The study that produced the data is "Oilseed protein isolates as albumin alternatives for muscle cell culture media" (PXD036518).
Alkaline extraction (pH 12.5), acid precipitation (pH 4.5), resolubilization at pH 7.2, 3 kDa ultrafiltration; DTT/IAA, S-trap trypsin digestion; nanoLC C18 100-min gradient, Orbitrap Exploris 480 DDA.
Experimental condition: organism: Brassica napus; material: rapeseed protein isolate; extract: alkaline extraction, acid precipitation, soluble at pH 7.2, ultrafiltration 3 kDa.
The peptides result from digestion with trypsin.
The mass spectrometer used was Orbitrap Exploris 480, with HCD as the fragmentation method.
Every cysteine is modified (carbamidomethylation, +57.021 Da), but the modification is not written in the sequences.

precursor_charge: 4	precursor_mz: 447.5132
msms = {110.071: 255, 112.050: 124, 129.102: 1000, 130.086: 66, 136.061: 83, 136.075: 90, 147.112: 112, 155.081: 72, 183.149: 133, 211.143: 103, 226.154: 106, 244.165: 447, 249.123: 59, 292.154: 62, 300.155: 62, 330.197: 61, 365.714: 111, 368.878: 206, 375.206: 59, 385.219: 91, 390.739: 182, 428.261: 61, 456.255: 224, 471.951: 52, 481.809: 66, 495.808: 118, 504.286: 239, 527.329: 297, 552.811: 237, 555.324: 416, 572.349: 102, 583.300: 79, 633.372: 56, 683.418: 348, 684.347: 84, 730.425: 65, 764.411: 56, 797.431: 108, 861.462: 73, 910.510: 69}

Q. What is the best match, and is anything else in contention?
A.
1. LRDAVKPPLITHAMPK, probability 99%

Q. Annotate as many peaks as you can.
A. H immonium 110.07, y_1-H2O 129.10, y_1-NH3 130.09, y_1 147.11, int. PL-CO 183.15, int. PL 211.14, y_2-H2O 226.15, y_2 244.17, y_5++ 292.15, y_10+++ 368.88, y_3 375.21, b_3 385.22, b_7++ 390.74, a_4 428.26, b_4 456.26, b_9++ 495.81, y_9++ 504.29, a_5 527.33, y_10++ 552.81, b_5 555.32, y_5 583.30, int. PLITHA 633.37, b_6 683.42, y_6 684.35, y_7 797.43, y_8 910.51

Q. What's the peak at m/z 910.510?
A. The signal at m/z 910.510 corresponds to y_8, namely the last 8 residues (LITHAMPK), charge 1+.

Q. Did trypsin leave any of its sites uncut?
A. Count: 1. Location: after R2.